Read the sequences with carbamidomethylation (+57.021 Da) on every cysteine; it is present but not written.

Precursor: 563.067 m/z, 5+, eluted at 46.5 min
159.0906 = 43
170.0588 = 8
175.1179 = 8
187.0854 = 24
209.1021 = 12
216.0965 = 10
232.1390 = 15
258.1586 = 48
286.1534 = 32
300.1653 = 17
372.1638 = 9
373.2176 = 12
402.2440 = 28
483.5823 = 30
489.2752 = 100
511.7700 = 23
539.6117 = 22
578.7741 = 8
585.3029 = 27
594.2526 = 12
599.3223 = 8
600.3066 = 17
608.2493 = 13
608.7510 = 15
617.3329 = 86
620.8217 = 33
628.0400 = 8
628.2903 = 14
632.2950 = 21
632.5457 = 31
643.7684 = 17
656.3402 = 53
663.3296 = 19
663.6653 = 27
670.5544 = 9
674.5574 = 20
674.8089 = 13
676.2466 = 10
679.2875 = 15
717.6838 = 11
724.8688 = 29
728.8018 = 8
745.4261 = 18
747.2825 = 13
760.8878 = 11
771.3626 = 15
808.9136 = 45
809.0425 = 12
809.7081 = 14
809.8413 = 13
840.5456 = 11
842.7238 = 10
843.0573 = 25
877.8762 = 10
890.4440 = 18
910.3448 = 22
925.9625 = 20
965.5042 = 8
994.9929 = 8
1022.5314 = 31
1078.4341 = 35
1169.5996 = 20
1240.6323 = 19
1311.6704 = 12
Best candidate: VWTNCYHAYPAHAAFGGYKQSGIGR - secure
PTMs: only the fixed ones
Formula: C128H179N37O34S
Cleavages seen: 19 of 24
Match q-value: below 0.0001
Precursor neutral mass: 2810.299 Da
Residues whose order the peaks leave open: V1-W2, N4-C5, P10-A11, G17-Y18, G22-I23
Annotation: y1 = 175.1179; y2 = 232.1390; y4 = 402.2440; y5 = 489.2752; y6 = 617.3329; y7 = 745.4261; y7 2+ = 373.2176; y9 = 965.5042; y10 = 1022.5314; y10 2+ = 511.7700; y11 = 1169.5996; y11 2+ = 585.3029; y12 = 1240.6323; y12 2+ = 620.8217; y13 = 1311.6704; y13 2+ = 656.3402; y14 2+ = 724.8688; y14 3+ = 483.5823; y16 2+ = 808.9136; y16 3+ = 539.6117; y17 2+ = 890.4440; y18 2+ = 925.9625; y19 3+ = 663.3296; y20 3+ = 717.6838; y22 3+ = 809.0425; y23 3+ = 842.7238; b2 = 286.1534; y6-H2O = 599.3223; y6-NH3 = 600.3066; y6-H2O 2+ = 300.1653; a2 = 258.1586; internal HA = 209.1021; internal TN = 216.0965; internal YHA = 372.1638; imm(W) = 159.0906; y19 3+ iso1 = 663.6653; y23 3+ iso1 = 843.0573

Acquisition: The proteins were cleaved with trypsin. Instrument used: Orbitrap Fusion Lumos. Fragmentation used: HCD.